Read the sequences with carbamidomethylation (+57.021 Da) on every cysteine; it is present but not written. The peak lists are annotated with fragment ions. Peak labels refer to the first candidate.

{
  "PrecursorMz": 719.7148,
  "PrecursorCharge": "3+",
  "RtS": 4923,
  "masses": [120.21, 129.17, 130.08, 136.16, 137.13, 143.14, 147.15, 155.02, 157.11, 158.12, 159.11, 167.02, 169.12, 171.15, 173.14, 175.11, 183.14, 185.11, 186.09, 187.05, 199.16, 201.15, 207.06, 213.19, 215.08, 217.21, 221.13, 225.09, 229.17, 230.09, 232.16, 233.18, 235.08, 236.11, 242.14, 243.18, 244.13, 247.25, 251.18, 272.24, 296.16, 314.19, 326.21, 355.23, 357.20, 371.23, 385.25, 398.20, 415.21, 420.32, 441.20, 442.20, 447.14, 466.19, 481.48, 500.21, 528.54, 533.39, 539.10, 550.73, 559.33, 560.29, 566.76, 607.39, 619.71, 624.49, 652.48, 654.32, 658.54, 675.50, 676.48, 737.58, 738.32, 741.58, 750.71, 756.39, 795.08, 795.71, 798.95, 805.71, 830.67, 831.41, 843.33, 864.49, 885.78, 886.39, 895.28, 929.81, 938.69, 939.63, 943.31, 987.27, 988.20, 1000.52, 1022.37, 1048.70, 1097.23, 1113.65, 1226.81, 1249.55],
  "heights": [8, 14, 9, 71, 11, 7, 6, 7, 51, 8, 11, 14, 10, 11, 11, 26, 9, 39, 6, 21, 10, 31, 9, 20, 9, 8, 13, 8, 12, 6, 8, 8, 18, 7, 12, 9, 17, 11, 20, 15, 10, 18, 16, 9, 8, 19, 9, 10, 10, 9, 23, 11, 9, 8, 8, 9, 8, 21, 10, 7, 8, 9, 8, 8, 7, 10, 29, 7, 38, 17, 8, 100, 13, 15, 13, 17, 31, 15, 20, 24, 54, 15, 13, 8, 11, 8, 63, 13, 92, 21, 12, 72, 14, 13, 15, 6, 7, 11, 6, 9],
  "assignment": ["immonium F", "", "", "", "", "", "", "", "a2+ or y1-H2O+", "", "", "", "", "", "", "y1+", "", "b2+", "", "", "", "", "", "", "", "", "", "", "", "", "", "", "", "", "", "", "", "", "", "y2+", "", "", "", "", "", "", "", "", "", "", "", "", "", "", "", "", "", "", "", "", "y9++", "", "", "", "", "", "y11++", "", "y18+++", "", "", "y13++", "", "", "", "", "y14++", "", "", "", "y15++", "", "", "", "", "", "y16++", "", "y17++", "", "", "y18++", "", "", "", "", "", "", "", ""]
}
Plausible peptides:
* ALPSEADGLSVQEFLATRPR	firm, 99%
Modifications: none
Molecular formula: C94H153N27O31
Calculated mass: 2156.1226 Da
Precursor mass error: -0.0 ppm
Bond coverage: 10 of 19
Observed mass: 2156.123 Da
Residues the ladder does not order: A1-L2, G8-L9, S10-V11, Q12-R18

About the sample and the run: Sample: Mycolicibacterium smegmatis. The sample: material: whole cells; medium: Middlebrook 7H9; time: mid-exponential phase (OD600 0.8); genotype: wild type. Proteolytic enzyme: trypsin. The instrument used was Orbitrap Fusion. Fragments were measured at unit resolution, so match them within 0.5 m/z.